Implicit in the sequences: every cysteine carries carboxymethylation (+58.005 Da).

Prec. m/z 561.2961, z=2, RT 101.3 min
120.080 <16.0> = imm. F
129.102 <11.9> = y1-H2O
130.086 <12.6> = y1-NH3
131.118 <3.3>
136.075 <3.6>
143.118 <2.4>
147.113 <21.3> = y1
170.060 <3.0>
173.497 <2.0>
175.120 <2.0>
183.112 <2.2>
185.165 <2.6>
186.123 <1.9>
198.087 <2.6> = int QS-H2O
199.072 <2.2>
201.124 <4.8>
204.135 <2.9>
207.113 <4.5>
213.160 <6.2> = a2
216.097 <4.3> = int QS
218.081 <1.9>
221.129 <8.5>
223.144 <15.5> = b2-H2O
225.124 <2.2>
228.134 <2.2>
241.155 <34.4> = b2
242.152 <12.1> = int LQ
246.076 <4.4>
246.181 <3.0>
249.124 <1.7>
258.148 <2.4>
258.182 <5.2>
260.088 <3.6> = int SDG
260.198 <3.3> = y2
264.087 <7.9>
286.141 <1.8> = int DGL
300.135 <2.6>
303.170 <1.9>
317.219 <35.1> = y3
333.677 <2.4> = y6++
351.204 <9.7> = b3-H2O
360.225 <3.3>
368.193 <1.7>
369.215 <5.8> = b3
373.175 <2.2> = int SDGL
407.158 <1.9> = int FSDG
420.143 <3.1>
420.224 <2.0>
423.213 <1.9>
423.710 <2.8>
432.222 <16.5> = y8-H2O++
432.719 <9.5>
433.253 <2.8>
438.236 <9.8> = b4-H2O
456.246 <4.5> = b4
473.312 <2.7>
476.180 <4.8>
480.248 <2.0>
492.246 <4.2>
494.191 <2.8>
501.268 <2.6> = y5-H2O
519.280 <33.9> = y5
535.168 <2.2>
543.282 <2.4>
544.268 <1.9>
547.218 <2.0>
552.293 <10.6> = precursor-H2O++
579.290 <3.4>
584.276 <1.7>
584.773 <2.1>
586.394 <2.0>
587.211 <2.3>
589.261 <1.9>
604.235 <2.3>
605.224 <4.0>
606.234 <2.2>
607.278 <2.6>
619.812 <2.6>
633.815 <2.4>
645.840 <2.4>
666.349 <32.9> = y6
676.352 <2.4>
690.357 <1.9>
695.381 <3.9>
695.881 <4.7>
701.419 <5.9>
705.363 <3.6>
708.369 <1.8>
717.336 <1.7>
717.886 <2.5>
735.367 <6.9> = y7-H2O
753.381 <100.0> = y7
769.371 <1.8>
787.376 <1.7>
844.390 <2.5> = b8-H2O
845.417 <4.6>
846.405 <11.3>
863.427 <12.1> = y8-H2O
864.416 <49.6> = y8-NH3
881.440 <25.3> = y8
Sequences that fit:
  [+27.9949]-VLQSFSDGLK (highly likely, 85%)
  none of these (less likely, 15%)
Modifications: formylation on the N-terminus; Elemental formula: C50H80N12O17; Matched intensity: 71%; Bond coverage: 7 of 9; Neutral mass: 1120.578 Da

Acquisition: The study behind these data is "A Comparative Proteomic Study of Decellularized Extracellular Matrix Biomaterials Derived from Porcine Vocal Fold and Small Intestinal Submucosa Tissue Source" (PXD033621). The sample was taken from Sus scrofa. Sample details: material: vocal fold; treatment: decellularized. Proteins were proteolysed with trypsin. MS instrument: Orbitrap Fusion.